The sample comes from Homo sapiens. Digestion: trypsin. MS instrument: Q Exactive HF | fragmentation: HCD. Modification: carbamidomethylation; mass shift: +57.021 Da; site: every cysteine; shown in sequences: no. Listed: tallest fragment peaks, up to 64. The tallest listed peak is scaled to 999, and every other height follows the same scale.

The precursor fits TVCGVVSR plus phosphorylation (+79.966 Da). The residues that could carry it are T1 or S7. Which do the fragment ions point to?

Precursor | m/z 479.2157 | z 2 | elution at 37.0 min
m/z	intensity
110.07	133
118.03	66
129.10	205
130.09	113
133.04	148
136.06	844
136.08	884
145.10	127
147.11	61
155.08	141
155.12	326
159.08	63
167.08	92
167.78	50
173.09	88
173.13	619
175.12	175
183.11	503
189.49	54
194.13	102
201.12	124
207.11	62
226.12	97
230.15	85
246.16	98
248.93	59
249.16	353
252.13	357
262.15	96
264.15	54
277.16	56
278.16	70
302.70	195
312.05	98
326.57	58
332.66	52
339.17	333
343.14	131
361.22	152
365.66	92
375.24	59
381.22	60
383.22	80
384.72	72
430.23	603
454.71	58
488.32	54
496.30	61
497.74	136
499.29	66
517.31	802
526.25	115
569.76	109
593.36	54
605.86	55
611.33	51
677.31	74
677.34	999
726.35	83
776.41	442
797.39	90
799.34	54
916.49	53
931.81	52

What is seen for y5 at 517.31, y6 at 677.34 and y7 at 776.41 fits T1 and does not fit S7. The location is T1: T(+79.97)VCGVVSR.

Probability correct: 0.99
Annotated peaks: 175.12 [y1], 262.15 [y2], 361.22 [y3], 517.31 [y5], 677.34 [y6], 339.17 [y6^2+], 776.41 [y7], 183.11 [b2-98], 343.14 [b3-98], 430.23 [precursor-98^2+], 133.04 [imm. C(cam)]